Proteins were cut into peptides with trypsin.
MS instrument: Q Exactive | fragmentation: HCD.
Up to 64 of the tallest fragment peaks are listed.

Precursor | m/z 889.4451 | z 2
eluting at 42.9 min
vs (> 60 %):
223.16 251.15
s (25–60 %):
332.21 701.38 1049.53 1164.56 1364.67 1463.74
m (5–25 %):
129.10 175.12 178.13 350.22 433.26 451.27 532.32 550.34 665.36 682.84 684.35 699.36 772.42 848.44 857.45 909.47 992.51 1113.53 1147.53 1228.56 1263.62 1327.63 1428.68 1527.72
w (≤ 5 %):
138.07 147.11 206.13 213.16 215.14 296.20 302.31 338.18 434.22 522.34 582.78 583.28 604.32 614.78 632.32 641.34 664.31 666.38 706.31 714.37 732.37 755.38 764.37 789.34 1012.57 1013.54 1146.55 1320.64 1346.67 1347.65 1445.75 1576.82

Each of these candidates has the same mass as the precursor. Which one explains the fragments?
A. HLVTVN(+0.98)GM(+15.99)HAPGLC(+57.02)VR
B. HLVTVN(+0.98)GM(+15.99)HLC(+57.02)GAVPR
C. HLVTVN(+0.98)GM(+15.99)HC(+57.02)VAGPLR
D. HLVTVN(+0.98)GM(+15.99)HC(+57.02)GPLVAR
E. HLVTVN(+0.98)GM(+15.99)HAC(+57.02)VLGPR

Option: A; peptide: HLVTVN(+0.98)GM(+15.99)HAPGLC(+57.02)VR. The b and y ions that match come to 19 for A, 16 for B, 16 for C, 16 for D and 17 for E.

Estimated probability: 99%
Peaks accounted for:
- 175.12: y1
- 213.16: internal-LV
- 223.16: a2
- 251.15: b2
- 332.21: b3-H2O
- 350.22: b3
- 433.26: b4-H2O
- 434.22: y3
- 451.27: b4
- 522.34: a5
- 532.32: b5-H2O
- 550.34: b5
- 582.78: y11-CH4SO++
- 604.32: y5
- 614.78: y11++
- 632.32: y12-CH4SO++
- 664.31: y12++
- 665.36: b6
- 684.35: y6-NH3
- 701.38: y6
- 732.37: y14-CH4SO++
- 755.38: y7-NH3
- 764.37: y14++
- 772.42: y7
- 857.45: parent-CH4SO++
- 909.47: y8
- 992.51: y9-CH4SO
- 1049.53: y10-CH4SO
- 1113.53: y10
- 1164.56: y11-CH4SO
- 1228.56: y11
- 1263.62: y12-CH4SO
- 1327.63: y12
- 1364.67: y13-CH4SO
- 1428.68: y13
- 1463.74: y14-CH4SO
- 1527.72: y14
- 1576.82: y15-CH4SO